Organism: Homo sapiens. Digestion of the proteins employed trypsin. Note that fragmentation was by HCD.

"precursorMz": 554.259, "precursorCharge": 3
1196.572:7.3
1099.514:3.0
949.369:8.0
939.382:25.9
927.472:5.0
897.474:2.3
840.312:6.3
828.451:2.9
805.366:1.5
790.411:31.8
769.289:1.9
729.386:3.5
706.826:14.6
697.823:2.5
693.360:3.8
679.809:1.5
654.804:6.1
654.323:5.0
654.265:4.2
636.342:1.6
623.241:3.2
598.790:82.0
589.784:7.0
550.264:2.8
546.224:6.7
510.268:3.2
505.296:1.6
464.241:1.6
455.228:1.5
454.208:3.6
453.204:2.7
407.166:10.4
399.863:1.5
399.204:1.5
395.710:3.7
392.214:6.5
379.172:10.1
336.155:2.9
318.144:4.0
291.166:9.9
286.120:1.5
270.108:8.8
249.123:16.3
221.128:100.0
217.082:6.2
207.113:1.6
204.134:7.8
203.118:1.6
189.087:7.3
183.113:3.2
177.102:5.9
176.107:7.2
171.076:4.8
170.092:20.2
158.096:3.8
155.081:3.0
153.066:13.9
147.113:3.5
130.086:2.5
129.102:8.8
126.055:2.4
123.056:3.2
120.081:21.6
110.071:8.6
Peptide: TFSEPGDHPGMLTSGK
Confidence in the match: confident, 99%
Could also be: none
PTMs: none; Theoretical neutral mass: 1659.7563 Da; Backbone bonds with an ion: 13 of 15; Protein match: Uridine-cytidine kinase 1 (UCK1, Q9HA47); Residues: 251-266; Taxon: Homo sapiens; Observed mass: 1659.755 Da
Ions assigned:
147.113,y1+
204.134,y2+
291.166,y3+
392.214,y4+
505.296,y5+
636.342,y6+
693.360,y7+
790.411,y8+
395.710,y8++
927.472,y9+
464.241,y9++
1099.514,y11+
550.264,y11++
1196.572,y12+
598.790,y12++
706.826,y14++
249.123,b2+
336.155,b3+
129.102,y1-H2O+
130.086,y1-NH3+
589.784,y12-H2O++
654.804,y13-NH3++
697.823,y14-H2O++
318.144,b3-H2O+
221.128,a2+
155.081,internal PG
171.076,internal TS-H2O
189.087,internal TS
217.082,internal SE
270.108,internal PGD
286.120,internal PGM
399.204,internal PGML
407.166,internal PGDH
110.071,H immonium
120.081,F immonium